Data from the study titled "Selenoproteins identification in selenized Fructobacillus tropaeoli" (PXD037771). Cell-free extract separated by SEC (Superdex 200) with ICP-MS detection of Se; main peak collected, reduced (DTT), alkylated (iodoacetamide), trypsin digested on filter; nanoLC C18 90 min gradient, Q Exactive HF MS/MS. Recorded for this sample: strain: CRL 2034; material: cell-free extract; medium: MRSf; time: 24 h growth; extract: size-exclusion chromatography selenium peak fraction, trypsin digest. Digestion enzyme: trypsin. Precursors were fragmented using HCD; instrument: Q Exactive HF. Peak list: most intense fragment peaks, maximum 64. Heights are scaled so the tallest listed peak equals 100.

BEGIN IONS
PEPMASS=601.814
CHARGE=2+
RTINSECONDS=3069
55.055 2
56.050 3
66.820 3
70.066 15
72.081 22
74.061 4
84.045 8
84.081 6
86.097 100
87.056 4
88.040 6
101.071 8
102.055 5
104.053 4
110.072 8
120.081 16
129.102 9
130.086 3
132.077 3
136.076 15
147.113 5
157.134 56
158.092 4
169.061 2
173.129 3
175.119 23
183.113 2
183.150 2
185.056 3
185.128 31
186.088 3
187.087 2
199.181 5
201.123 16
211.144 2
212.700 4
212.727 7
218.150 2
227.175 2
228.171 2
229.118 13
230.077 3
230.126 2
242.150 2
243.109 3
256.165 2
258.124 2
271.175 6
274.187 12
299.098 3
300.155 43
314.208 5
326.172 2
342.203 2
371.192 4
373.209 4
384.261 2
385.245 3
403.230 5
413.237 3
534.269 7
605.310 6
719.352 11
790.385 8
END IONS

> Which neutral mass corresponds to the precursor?
1201.613 Da, i.e. (m/z − 1.00728) × 2.

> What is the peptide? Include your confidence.
ALDLANAMEVR (99%)

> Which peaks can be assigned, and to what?
* 72.081 = imm. V
* 84.045 = imm. E-18
* 86.097 = imm. L/I
* 87.056 = imm. N
* 88.040 = imm. D
* 102.055 = imm. E
* 104.053 = imm. M
* 157.134 = a2
* 158.092 = y1-17
* 175.119 = y1
* 185.128 = b2
* 186.088 = AN internal
* 201.123 = LD-28 internal
* 229.118 = LD internal
* 274.187 = y2
* 300.155 = b3
* 342.203 = LDL internal
* 385.245 = a4
* 403.230 = y3
* 413.237 = b4
* 534.269 = y4
* 605.310 = y5
* 719.352 = y6
* 790.385 = y7

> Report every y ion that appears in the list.
y1, y2, y3, y4, y5, y6 and y7.

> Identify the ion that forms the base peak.
The ion imm. L/I accounts for m/z 86.097: the immonium ion of leucine or isoleucine.

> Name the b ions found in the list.
b2, b3 and b4.